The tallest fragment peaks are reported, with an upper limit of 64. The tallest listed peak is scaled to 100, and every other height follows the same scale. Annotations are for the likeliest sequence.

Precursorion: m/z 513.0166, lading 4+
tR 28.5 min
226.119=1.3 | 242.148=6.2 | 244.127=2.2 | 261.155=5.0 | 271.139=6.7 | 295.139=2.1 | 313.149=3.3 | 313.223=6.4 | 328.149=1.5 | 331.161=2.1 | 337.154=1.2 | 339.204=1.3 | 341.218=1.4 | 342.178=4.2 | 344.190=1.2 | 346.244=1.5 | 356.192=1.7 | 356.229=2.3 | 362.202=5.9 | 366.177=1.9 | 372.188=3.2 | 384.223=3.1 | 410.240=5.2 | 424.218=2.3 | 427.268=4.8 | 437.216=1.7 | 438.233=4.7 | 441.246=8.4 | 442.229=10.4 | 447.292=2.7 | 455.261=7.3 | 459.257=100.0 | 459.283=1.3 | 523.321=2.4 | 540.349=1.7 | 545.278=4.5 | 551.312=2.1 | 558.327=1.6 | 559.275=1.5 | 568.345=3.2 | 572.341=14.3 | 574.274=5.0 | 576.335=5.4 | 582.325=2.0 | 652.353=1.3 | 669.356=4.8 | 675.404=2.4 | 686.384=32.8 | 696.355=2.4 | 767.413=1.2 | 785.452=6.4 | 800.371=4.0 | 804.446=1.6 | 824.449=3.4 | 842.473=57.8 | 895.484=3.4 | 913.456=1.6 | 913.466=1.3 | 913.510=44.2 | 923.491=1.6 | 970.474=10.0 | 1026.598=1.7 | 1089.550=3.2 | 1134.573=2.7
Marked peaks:
346.24	y3 +AKK
447.29	y4 +T
576.34	y5 +E
675.40	y6 +V
804.45	y7 +E
366.18	b3 +DIH
437.22	b4 +A
574.27	b5 +H
800.37	b7 +PE
913.46	b8 +L
970.47	b9 +G
559.28	b10²⁺ +F
558.33	y5-H2O
First choice: DIHAHPELGFQEVETAKK
Confidence: 90%
Modifications: none; Calculated mass: 2048.0327 Da; Precursor mass error: +2.2 ppm; Explained intensity: 9%; Bond coverage: 12 of 17; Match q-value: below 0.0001; From protein: N-acyl-L-amino acid amidohydrolase (CCNA_02900, A0A0H3CBR1); Residues: 49-66; Protein's organism: Caulobacter vibrioides
Probably mixed in: IAGVNIPTNK, 2+, precursor 513.80. Ions: b3 242.15, y2 261.16, b4 341.22, y3 362.20, b5 455.26, y4 459.26, b6 568.35, y5 572.34, y6 686.38, y7 785.45, y8 842.47, y9 913.51

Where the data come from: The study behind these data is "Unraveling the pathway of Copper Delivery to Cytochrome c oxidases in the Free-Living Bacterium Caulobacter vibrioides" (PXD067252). The sample was obtained from Caulobacter vibrioides NA1000. The sample: strain: NA1000; material: whole cells. Digested with trypsin. Which instrument? timsTOF Pro.